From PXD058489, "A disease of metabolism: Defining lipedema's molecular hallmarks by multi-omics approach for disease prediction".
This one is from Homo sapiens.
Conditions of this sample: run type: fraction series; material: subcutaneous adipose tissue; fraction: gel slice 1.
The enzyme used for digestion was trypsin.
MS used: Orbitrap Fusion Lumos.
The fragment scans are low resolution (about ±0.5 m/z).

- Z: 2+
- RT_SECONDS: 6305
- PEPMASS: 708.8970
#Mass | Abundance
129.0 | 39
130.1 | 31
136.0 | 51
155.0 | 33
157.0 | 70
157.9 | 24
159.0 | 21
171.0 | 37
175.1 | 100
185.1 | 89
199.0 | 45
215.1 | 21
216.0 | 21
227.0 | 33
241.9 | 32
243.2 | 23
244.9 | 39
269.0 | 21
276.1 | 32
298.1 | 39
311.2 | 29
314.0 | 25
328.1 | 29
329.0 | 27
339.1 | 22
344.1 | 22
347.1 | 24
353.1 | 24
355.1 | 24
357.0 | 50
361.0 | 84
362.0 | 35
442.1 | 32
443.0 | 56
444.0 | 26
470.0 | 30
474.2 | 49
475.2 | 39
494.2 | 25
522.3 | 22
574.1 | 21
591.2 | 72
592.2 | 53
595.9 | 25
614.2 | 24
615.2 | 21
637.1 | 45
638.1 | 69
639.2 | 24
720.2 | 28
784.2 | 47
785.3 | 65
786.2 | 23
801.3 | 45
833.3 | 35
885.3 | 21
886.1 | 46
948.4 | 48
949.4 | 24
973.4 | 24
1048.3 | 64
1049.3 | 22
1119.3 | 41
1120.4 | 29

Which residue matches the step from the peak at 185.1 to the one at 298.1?
The peaks are 113.0 apart, matching leucine or isoleucine (L/I) with residue mass 113.1.

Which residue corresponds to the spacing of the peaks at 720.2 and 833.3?
The separation is 113.1, consistent with leucine or isoleucine (L/I) at residue mass 113.1.

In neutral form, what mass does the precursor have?
1415.779 Da, calculated as (m/z − 1.00728) × 2.

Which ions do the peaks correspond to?
175.1 y1, 494.2 y4, 591.2 y5, 720.2 y6, 833.3 y7, 1048.3 y9, 1119.3 y10, 185.1 b2, 298.1 b3, 574.1 y5-NH3, 157.0 a2 or y1-H2O, 1049.3 y9 M+1, 1120.4 y10 M+1

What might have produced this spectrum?
ALLASQLEPTFAR (confidence 99%)